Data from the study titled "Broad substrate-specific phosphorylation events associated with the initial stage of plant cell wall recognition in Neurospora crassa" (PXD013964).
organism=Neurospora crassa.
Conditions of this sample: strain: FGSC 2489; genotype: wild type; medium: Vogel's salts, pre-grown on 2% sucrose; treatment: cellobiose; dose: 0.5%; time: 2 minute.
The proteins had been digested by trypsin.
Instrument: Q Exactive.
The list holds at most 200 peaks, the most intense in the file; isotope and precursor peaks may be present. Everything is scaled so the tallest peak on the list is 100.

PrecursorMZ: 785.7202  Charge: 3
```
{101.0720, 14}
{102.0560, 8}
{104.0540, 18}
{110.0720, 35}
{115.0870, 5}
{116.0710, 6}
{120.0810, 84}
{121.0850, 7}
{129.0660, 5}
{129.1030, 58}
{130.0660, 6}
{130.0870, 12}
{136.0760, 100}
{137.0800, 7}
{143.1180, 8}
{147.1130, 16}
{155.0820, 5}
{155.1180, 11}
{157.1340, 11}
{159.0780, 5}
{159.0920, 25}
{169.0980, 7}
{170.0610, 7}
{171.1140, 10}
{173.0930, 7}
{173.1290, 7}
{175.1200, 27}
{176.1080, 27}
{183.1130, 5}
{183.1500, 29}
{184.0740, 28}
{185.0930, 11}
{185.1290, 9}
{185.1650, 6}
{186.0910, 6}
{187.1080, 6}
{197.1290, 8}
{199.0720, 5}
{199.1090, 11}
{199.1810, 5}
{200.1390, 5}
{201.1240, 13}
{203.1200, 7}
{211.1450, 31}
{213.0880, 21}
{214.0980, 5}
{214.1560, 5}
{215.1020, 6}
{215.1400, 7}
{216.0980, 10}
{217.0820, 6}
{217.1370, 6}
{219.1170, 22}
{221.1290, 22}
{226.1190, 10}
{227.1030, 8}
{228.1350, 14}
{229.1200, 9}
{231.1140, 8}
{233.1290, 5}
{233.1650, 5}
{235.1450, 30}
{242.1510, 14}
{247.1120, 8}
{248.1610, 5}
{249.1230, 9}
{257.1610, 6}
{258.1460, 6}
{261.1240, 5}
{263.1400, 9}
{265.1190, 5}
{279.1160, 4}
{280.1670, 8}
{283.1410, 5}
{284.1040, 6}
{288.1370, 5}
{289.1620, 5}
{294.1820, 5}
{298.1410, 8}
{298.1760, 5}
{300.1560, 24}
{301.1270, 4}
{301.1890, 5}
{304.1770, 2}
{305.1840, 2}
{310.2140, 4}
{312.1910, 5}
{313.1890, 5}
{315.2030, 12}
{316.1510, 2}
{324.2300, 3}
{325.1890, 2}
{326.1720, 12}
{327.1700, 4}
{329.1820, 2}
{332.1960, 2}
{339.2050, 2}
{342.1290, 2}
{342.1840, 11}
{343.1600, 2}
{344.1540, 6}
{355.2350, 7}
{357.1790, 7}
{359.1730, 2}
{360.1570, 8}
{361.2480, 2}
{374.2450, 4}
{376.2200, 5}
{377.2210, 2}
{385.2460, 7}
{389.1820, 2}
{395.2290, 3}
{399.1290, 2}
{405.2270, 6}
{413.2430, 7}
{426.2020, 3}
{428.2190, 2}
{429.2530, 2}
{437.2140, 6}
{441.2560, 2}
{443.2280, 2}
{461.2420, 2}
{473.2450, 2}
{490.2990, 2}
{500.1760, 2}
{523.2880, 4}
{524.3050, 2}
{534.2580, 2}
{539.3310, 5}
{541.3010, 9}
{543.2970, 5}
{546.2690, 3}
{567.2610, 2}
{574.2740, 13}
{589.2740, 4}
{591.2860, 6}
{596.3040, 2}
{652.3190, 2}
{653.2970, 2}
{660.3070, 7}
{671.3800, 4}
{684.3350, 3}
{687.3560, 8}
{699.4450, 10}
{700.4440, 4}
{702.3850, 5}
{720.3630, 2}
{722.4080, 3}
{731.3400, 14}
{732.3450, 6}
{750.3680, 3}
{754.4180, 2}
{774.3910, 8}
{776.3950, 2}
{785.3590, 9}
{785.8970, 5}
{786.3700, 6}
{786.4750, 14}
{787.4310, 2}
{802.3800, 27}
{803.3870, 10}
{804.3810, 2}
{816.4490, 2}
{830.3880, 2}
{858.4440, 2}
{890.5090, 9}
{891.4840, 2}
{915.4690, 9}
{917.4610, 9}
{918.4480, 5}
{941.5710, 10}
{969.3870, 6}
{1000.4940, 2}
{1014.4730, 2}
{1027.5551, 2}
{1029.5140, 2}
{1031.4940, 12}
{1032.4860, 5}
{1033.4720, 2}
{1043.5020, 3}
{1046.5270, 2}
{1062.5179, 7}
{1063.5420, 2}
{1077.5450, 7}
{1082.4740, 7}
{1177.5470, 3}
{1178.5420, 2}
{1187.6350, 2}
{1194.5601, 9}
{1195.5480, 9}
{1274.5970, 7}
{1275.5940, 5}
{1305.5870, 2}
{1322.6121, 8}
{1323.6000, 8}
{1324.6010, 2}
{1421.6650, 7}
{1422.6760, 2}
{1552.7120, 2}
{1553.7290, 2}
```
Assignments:
y1: 175.1200
y2: 289.1620
y4: 546.2690
y5: 660.3070
y6: 731.3400
y7: 802.3800
y8: 915.4690
y9: 1062.5179
y10: 1177.5470
y10++: 589.2740
y11: 1274.5970
b2: 247.1120
b7: 754.4180
y4-NH3++: 265.1190
b2-CH4SO: 183.1130
b3-CH4SO: 280.1670
b5-CH4SO: 490.2990
b12-H2O: 1421.6650
a2: 219.1170
int. LPS: 298.1760
int. VPL: 310.2140
int. FIA: 332.1960
int. PDF: 360.1570
int. PLPS: 395.2290
int. PSIY: 461.2420
int. PLPSIY: 671.3800
immonium Q: 101.0720
immonium E: 102.0560
immonium M: 104.0540
immonium F: 120.0810
immonium Y: 136.0760
immonium F M+1: 121.0850
immonium Y M+1: 137.0800
y6 M+1: 732.3450
y7 M+1: 803.3870
y10 M+1: 1178.5420
y11 M+1: 1275.5940
b12-H2O M+1: 1422.6760
Likeliest peptide: M[Oxidation]VPLPSIYYPDFIAANQENR isolated at M+1
ID confidence: 90%
Mods: oxidation on M1
Molecular formula: C107H160N26O32S
Theoretical neutral mass: 2353.1413 Da
Matched intensity: 28%
Backbone bonds with an ion: 12 of 19
Source protein: inositol-3-phosphate synthase (inl, Q1K6Y9)
Species: Neurospora crassa
Neutral mass: 2354.139 Da (M+1 peak)
Residues the ladder does not order: M1-V2, P3-I7, Q17-E18